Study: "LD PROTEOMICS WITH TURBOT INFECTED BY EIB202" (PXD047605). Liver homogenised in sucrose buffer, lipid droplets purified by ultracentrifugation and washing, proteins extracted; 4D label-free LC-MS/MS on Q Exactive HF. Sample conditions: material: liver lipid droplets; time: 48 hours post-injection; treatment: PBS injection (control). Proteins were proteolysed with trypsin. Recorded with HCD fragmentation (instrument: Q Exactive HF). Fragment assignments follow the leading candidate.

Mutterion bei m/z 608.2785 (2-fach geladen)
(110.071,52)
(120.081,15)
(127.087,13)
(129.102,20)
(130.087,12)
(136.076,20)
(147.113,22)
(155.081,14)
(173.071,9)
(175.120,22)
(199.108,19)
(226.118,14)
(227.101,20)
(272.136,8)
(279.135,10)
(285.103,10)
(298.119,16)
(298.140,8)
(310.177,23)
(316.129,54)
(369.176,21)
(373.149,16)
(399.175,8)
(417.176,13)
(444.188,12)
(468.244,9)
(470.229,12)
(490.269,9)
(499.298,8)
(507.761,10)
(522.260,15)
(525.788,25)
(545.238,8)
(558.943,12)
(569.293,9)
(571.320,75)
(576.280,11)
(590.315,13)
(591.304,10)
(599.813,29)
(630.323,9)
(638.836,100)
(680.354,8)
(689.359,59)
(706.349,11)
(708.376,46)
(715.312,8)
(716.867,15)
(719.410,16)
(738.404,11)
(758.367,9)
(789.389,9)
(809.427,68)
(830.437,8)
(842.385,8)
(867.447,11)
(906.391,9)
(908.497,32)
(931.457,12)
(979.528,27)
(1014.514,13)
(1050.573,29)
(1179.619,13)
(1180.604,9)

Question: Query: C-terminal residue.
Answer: K = lysine.

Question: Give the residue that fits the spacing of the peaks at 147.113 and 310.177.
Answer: The two peaks differ by 163.064; this matches tyrosine (Y), residue mass 163.063.

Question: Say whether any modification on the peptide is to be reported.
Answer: Modified: yes (oxidation on M2).

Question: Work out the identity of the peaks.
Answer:
147.113	y1 +K
310.177	y2 +Y
522.260	y4 +PD
931.457	y7 +YVF
285.103	b2 +HM(ox)
906.391	b7
129.102	y1-H2O
130.087	y1-NH3
842.385	b7-CH4SO
576.280	parent-CH4SO²⁺
110.071	imm(H)
120.081	imm(F)
136.076	imm(Y)

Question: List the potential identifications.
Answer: HM(ox)YVFPDYK
Probability: 0.99

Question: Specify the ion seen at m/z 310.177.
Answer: That peak, m/z 310.177, is y2: the last 2 residues (YK), charge 1+.